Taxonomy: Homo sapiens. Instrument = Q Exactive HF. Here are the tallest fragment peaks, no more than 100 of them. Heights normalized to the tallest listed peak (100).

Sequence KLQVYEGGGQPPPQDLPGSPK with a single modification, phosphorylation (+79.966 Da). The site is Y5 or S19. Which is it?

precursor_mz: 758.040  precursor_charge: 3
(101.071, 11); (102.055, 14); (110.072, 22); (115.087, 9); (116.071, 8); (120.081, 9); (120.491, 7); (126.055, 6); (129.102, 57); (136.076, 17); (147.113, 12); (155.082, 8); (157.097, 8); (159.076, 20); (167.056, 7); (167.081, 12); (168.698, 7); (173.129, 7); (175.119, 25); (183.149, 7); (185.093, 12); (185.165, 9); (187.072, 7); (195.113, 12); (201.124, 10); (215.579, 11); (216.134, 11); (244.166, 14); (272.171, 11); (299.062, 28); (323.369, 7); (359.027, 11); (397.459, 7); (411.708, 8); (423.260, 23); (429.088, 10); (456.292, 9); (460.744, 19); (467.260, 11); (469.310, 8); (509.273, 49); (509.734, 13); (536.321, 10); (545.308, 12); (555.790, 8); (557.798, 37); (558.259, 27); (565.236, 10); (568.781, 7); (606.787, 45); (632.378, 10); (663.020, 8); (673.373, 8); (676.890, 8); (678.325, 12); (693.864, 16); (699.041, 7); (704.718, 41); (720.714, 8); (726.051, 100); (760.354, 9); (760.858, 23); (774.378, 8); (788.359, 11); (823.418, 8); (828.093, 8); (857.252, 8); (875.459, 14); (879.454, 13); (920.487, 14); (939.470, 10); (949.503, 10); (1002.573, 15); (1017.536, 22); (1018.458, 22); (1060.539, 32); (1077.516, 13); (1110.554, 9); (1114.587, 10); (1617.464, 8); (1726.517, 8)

Placement on S19 fits y_10++ at 558.259, y_11++ at 606.787 and b_10 at 1060.539; placement on Y5 does not. Result: site S19, KLQVYEGGGQPPPQDLPGS(ph)PK.

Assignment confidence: high
Fragment annotation: 101.071 Imm-Q, 102.055 Imm-E, 129.102 y_1-H2O, 136.076 Imm-Y, 147.113 y_1, 157.097 y_3-H3PO4++, 244.166 y_2, 460.744 y_9-H3PO4++, 467.260 y_5-H3PO4, 469.310 b_4, 509.273 y_10-H3PO4++, 509.734 y_9++, 557.798 y_11-H3PO4++, 558.259 y_10++, 565.236 y_5, 606.787 y_11++, 632.378 b_5, 678.325 y_6, 823.418 y_8-H3PO4, 875.459 b_8, 920.487 y_9-H3PO4, 1017.536 y_10-H3PO4, 1018.458 y_9, 1060.539 b_10, 1114.587 y_11-H3PO4